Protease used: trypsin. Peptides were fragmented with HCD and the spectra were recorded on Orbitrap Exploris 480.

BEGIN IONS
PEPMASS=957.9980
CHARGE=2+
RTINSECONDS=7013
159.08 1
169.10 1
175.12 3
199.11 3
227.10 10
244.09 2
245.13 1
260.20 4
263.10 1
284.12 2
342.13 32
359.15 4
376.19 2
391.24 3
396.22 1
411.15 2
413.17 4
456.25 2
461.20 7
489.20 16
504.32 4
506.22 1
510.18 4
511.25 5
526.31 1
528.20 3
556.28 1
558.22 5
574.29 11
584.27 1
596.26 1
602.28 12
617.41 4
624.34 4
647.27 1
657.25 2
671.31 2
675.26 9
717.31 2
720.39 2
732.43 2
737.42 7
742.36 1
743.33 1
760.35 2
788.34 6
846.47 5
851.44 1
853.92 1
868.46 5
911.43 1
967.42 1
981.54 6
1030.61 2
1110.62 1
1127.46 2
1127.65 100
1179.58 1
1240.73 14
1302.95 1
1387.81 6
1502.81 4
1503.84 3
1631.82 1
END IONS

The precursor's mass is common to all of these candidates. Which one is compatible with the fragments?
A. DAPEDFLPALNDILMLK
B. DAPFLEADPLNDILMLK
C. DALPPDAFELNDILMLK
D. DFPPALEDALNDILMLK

A

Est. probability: 99%
Peaks accounted for: 260.20 = y2 | 391.24 = y3 | 504.32 = y4 | 617.41 = y5 | 732.43 = y6 | 846.47 = y7 | 1127.65 = y10 | 1240.73 = y11 | 1387.81 = y12 | 1502.81 = y13 | 284.12 = b3 | 413.17 = b4 | 528.20 = b5 | 675.26 = b6 | 788.34 = b7 | 1110.62 = y10-NH3 | 510.18 = b5-H2O | 657.25 = b6-H2O | 159.08 = a2 | 647.27 = a6 | 760.35 = a7 | 169.10 = internal-AP | 199.11 = internal-PE-CO | 227.10 = internal-PE | 245.13 = internal-LM | 263.10 = internal-DF | 342.13 = internal-PED | 376.19 = internal-DFL | 396.22 = internal-PALN | 456.25 = internal-LNDI | 489.20 = internal-PEDF | 511.25 = internal-PALND | 602.28 = internal-PEDFL | 624.34 = internal-PALNDI